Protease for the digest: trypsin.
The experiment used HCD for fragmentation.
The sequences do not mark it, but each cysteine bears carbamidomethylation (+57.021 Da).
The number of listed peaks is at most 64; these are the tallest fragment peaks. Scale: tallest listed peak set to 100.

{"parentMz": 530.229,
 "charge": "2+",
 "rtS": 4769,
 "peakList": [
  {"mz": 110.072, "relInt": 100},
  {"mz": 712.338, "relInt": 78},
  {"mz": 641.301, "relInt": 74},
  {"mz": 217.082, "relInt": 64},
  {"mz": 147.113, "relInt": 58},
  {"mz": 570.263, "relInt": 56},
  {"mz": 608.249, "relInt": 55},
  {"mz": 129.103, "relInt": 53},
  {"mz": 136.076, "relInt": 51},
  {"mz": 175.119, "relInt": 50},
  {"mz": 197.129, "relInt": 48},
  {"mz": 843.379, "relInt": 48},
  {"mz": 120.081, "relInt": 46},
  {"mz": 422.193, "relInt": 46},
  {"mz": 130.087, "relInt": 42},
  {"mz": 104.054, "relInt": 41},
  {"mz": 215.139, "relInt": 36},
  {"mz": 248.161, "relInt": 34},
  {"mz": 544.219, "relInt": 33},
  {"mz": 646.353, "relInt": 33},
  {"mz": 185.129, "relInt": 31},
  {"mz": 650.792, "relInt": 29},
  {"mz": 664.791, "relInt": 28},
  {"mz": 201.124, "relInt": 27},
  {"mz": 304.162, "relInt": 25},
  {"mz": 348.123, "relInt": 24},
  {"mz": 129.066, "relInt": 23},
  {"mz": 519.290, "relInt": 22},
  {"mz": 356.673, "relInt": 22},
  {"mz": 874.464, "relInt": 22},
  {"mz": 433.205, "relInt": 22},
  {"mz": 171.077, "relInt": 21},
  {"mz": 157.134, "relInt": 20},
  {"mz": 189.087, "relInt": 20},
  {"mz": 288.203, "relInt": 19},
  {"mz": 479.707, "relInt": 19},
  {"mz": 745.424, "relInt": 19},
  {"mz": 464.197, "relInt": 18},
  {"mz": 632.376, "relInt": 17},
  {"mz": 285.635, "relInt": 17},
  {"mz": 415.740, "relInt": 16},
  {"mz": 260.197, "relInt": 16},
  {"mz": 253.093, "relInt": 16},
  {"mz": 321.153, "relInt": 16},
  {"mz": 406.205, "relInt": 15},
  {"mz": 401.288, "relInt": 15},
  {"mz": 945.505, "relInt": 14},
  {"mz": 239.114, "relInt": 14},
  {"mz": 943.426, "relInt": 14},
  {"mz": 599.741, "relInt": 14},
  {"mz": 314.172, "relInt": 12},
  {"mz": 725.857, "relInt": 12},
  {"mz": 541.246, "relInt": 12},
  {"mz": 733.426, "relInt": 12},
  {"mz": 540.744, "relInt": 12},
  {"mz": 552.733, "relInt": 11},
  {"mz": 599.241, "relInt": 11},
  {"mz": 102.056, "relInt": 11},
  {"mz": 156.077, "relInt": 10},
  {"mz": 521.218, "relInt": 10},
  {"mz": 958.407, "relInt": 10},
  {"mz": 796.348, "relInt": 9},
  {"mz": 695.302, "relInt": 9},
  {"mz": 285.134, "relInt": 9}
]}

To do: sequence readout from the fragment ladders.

Precursor neutral mass is 1058.443 Da (m/z 530.229, charge state 2+).

The y series is read from the C-terminus and starts from water plus a proton (19.018):
y1 175.119: +156.101 = R
y2 304.162: +129.043 = E
y3 433.205: +129.043 = E
y4 570.263: +137.058 = H
y5 641.301: +71.038 = A
y6 712.338: +71.037 = A
y7 843.379: +131.041 = M
y8 958.407: +115.028 = D
The gap from the last y ion to the whole peptide (MH+) is 101.04, which corresponds to T

b fragments, read from the N-terminus, starting with one proton (1.007):
b2 217.082: +216.075 = a gap consistent with D + T, or E + S
b3 348.123: +131.041 = M

So the match is TDMAAHEER, and its mass works out to 1058.445 Da.

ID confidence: 99%
Explained peaks:
  102.056 immonium E
  104.054 immonium M
  110.072 immonium H
  175.119 y1
  189.087 a2
  217.082 b2
  285.635 y4^2
  304.162 y2
  321.153 y5^2
  348.123 b3
  356.673 y6^2
  422.193 y7^2
  433.205 y3
  479.707 y8^2
  570.263 y4
  641.301 y5
  712.338 y6
  843.379 y7
  958.407 y8